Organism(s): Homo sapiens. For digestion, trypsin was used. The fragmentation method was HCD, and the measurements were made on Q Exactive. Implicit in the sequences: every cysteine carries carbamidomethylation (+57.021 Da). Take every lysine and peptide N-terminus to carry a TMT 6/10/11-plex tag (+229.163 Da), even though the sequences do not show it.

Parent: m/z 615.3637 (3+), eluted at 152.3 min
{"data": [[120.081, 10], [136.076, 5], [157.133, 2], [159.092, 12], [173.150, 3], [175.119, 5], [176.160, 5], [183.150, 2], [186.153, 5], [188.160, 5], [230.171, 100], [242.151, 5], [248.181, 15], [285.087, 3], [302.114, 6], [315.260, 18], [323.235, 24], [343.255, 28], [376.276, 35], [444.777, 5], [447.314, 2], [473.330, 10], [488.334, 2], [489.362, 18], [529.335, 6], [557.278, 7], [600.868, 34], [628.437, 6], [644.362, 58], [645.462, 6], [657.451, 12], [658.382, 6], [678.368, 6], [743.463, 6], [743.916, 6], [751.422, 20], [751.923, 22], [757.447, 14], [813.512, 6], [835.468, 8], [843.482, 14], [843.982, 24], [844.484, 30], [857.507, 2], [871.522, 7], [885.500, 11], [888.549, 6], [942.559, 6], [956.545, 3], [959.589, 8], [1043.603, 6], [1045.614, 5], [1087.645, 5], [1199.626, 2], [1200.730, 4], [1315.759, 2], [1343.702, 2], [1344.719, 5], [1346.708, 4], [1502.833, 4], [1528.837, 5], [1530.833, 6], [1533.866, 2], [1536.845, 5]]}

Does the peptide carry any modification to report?
None.

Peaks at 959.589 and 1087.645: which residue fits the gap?
The difference is 128.056, which corresponds to glutamine (Q), residue mass 128.059.

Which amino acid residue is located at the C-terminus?
Lysine, written K.

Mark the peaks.
y1 +K (376.276), y2 +L (489.362), y3 +R (645.462), y3^2 (323.235), y6 +GAD (888.549), y6^2 (444.777), y7 +A (959.589), y8 +Q (1087.645), y9 +L (1200.730), y9^2 (600.868), y10 +D (1315.759), y10^2 (658.382), y11^2 +W (751.422), b1 +I (343.255), b2 +W (529.335), b3 +D (644.362), b4 +L (757.447), b5 +Q (885.500), b6 +A (956.545), b9 +GAD (1199.626), b10^2 +R (678.368), y3-NH3 (628.437), y4-NH3 (743.463), y5-H2O (813.512), y6-NH3 (871.522), y7-NH3 (942.559), a1 (315.260), a5 (857.507), internal-LQ (242.151), internal-WD (302.114), immonium W (159.092), tag ion (230.171), y11^2 13C (751.923)

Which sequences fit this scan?
IWDLQAGADRLK, high

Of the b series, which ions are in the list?
b1, b2, b3, b4, b5, b6, b9 and b10.

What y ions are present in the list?
y1, y2, y3, y6, y7, y8, y9, y10 and y11.

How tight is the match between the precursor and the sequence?
Theory gives m/z 615.3647; the error is then -1.6 ppm.

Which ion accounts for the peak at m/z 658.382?
It is y10^2 at m/z 658.382: the last 10 residues (DLQAGADRLK), charge 2+.